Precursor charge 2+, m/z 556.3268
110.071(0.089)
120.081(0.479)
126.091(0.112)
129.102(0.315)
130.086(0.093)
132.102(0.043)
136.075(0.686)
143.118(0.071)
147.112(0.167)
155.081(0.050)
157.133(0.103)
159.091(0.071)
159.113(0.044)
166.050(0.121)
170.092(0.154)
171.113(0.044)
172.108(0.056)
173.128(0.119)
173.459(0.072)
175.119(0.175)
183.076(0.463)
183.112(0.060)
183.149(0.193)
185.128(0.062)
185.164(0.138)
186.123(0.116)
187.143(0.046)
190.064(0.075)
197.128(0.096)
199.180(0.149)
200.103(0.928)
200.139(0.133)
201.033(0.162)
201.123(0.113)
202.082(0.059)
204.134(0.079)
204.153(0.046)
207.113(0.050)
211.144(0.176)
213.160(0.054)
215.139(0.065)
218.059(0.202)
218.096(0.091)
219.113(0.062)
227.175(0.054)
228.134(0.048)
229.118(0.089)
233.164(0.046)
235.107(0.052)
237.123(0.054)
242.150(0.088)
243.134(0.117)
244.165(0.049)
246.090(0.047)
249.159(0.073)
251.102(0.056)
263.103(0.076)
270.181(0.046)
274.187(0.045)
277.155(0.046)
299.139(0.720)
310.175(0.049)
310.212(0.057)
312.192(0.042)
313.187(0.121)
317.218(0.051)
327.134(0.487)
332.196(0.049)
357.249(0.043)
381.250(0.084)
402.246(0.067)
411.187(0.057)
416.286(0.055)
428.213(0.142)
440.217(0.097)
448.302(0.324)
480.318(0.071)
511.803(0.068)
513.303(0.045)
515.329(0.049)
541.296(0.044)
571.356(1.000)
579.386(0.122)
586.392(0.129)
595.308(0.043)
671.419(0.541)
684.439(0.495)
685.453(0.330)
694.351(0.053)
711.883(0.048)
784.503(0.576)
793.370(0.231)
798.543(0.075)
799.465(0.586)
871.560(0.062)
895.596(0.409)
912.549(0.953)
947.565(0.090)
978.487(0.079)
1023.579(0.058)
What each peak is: {"y1+ +R": 175.119, "y2+ +V": 274.187, "y5+ +PSI": 571.356, "y6+ +I": 684.439, "y7+ +D": 799.465, "y8+ +L": 912.549, "b2+ +AQ": 200.103, "b3+ +L": 313.187, "b4+ +D": 428.213, "b5+ +I": 541.296, "y9-NH3+": 1023.579, "y9-H2O++": 511.803, "b2-NH3+": 183.076, "b4-NH3+": 411.187, "a2+": 172.108, "a5+": 513.303}
Leading candidate: AQLDIPSIVR
Probability correct: 99%
Mods: none | Formula: C49H86N14O15 | Monoisotopic mass: 1110.6397 Da | Precursor mass error: -0.6 ppm | Matched intensity: 32% | Backbone bonds with an ion: 6 of 9 | Order not shown by the fragments: A1-Q2, P6-I8
Likely interfering peptide: YYIVGLQVR (2+), giving b2+ 327.134, y3+ 402.246, b3+ 440.217, y4+ 515.329, y6+ 671.419, y7+ 784.503, y8+ 947.565

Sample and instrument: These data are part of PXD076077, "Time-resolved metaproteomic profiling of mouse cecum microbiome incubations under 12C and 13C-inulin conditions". Proteolytic enzyme: trypsin. Precursors were fragmented using HCD; instrument: Orbitrap Fusion.